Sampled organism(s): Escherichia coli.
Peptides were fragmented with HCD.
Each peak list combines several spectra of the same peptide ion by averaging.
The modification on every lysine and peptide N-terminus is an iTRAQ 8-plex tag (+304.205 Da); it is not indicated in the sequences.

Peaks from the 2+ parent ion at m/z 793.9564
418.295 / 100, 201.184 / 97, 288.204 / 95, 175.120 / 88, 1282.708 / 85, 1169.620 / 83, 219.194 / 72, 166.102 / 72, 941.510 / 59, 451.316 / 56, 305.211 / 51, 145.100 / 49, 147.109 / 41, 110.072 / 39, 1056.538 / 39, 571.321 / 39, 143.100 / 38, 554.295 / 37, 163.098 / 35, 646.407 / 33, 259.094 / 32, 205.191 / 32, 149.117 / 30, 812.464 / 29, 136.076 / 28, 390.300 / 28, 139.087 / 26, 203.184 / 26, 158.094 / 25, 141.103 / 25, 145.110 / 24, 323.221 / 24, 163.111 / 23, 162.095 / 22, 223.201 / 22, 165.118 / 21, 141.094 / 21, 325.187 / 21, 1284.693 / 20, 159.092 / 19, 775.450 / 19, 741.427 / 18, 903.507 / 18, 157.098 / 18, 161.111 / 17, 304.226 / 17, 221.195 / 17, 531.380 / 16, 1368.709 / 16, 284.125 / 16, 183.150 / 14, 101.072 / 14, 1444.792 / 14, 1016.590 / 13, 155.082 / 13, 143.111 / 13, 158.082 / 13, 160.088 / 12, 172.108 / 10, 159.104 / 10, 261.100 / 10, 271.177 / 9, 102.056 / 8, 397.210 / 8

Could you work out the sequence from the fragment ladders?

Taking the precursor at m/z 793.9564 with its charge of 2+, we get a neutral mass of 1585.898 Da.

Stepping through the y ions from the C-terminus, beginning from water plus a proton (19.018):
y1 175.120: +156.102 = R
y2 288.204: +113.084 = L/I
y(n) 571.321: +283.117 = a gap that could be P + W
y(n) 741.427: +170.106 = a gap that could be A + V, or G + L/I
y(n) 812.464: +71.037 = A
y(n) 941.510: +129.046 = E
y(n) 1056.538: +115.028 = D
y(n) 1169.620: +113.082 = L/I
The last y ion falls 417.29 short of MH+, which corresponds to L/I with the terminal +304.21

Start at 1.007 (a proton) and follow the b series from the N-terminus:
b1 418.295: +417.288 = L/I with the terminal +304.21
b2 531.380: +113.085 = L/I
b3 646.407: +115.027 = D
b4 775.450: +129.043 = E
b(n) 903.507: +128.057 = a gap that could be Q, or A + G
b(n) 1016.590: +113.083 = L/I

b 903.507 plus y 741.427 differs from the neutral mass plus two protons by 57.02 = G

Result: LLDEAGL[gap 283.117]LR, incomplete where a mass is shown. Any L could be I.

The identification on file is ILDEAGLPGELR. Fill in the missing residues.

The gap of 283.117 is PGE, calculated 283.117.
The peptide's calculated mass is 1585.898 Da.

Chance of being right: 0.99
Interpreted peaks:
418.295 b1
288.204 y2
175.120 y1
1169.620 y11
941.510 y9
305.211 cleaved tag
1056.538 y10
571.321 y5
554.295 y5-NH3
646.407 b3
812.464 y8
390.300 a1
158.094 y1-NH3
325.187 internal GLPG
775.450 b4
741.427 y7
903.507 b6
531.380 b2
284.125 internal PGE
1016.590 b7
271.177 y2-NH3
102.056 immonium E
397.210 internal LPGE